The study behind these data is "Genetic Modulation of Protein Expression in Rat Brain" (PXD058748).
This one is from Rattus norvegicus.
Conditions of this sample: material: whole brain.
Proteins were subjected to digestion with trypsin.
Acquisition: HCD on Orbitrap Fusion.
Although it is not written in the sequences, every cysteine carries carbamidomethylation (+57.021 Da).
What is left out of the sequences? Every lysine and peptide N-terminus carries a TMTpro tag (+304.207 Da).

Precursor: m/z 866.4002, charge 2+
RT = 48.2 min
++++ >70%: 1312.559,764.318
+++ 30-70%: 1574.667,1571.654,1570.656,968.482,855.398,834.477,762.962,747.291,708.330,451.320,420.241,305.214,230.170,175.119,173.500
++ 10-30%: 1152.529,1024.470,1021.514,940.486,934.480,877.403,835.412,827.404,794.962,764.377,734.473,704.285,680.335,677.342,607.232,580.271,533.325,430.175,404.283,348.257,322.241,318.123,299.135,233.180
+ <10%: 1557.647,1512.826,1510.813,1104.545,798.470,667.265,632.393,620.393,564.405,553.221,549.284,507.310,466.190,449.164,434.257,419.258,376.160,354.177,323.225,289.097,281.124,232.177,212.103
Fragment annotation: 175.119 is y1 +R; 466.190 is y3 +MC; 553.221 is y4 +S; 667.265 is y6 +GG; 764.318 is y7 +P; 877.403 is y8 +L; 1024.470 is y9 +F; 1152.529 is y10 +Q; 1312.559 is y11 +C; 420.241 is b1 +D; 580.271 is b2 +C; 708.330 is b3 +Q; 855.398 is b4 +F; 968.482 is b5 +L; 318.123 is y2-NH3; 449.164 is y3-NH3; 747.291 is y7-NH3; 1104.545 is b7-H2O; 680.335 is a3; 827.404 is a4; 940.486 is a5; 212.103 is int. PGG; 289.097 is int. CQ; 299.135 is int. PGGS; 430.175 is int. PGGSM; 305.214 is whole tag
Peptide call: DCQFLPGGSMCR, probability 0.99
Modified residues: only the fixed ones
Elemental formula: C65[13C]7H115N19[15N]2O22S3
Calculated monoisotopic mass: 1730.7863 Da
Precursor mass error: -0.3 ppm
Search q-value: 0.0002
Protein match: ADAM metallopeptidase domain 9 (Adam9, A0ABK0LPS1)
Protein positions: 463-474
Protein's organism: Rattus norvegicus